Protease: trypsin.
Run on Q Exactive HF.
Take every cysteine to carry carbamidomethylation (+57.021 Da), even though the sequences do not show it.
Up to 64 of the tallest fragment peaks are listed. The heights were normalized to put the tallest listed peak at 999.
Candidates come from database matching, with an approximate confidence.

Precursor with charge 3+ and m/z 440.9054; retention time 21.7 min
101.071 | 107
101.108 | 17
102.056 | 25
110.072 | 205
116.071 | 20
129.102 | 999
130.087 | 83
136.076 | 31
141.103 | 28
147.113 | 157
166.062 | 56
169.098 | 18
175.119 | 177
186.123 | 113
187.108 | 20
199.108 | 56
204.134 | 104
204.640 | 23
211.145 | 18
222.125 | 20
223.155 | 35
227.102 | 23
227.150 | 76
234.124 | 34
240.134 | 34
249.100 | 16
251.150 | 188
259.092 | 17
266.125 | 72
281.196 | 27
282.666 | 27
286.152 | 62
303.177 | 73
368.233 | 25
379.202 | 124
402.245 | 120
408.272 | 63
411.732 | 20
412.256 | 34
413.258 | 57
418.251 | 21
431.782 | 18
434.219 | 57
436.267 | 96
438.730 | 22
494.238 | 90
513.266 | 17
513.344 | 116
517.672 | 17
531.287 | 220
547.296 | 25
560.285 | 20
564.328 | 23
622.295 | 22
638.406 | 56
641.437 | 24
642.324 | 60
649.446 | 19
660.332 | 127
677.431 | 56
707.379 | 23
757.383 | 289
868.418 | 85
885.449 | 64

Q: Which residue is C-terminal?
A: That is arginine (R).

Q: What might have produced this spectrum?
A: GKLHQPEEVQR - 99%

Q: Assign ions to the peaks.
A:
101.071,imm. Q
101.108,imm. K
102.056,imm. E
110.072,imm. H
141.103,b3-H2O 2+
169.098,b2-NH3
175.119,y1
186.123,b2
199.108,int(PE-CO)
223.155,int(LH-CO)
227.102,int(PE)
251.150,int(LH)
259.092,int(EE)
266.125,int(HQ)
281.196,b3-H2O
282.666,b5 2+
286.152,y2-NH3
303.177,y2
379.202,y6 2+
402.245,y3
408.272,a4
418.251,b4-H2O
434.219,y7-H2O 2+
436.267,b4
531.287,y4
547.296,b5-NH3
564.328,b5
642.324,y5-H2O
660.332,y5
757.383,y6
868.418,y7-NH3
885.449,y7

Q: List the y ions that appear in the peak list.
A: y1, y2, y3, y4, y5, y6 and y7.